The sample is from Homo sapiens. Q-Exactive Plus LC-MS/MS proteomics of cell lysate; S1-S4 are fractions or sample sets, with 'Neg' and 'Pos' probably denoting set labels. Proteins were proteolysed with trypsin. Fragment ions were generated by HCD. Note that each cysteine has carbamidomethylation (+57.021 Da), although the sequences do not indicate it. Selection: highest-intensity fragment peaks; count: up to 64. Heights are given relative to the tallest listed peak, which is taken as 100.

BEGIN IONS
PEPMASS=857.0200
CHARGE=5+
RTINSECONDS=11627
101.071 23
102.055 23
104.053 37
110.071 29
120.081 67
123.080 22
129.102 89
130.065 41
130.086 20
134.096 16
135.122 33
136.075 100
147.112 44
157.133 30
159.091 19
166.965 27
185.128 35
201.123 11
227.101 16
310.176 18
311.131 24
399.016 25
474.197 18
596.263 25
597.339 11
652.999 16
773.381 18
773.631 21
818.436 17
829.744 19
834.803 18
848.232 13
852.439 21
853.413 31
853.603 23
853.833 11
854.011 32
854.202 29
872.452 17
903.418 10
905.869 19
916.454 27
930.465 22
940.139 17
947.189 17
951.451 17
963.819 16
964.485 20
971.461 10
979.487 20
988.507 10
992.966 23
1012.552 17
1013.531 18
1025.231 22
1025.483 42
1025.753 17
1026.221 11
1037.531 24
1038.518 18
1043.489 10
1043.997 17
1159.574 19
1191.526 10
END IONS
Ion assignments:
  147.112 y1 +K
  310.176 y2 +Y
  818.436 y14^2
  829.744 y22^3
  872.452 y23^3 +K
  185.128 b2 +LA
  1191.526 b10
  596.263 b10^2
  129.102 y1-H2O
  130.086 y1-NH3
  157.133 a2
  853.413 precursor-H2O^5
  853.603 precursor-NH3^5
  101.071 imm(Q)
  102.055 imm(E)
  104.053 imm(M)
  110.071 imm(H)
  136.075 imm(Y)
Call: LAEQAERYDDMAAAMKAVTEQGHELSNEERNLLSVAYK
P(correct): 60%
Alternative assignments: another sequence or form [40%]
Precursor neutral mass: 4280.064 Da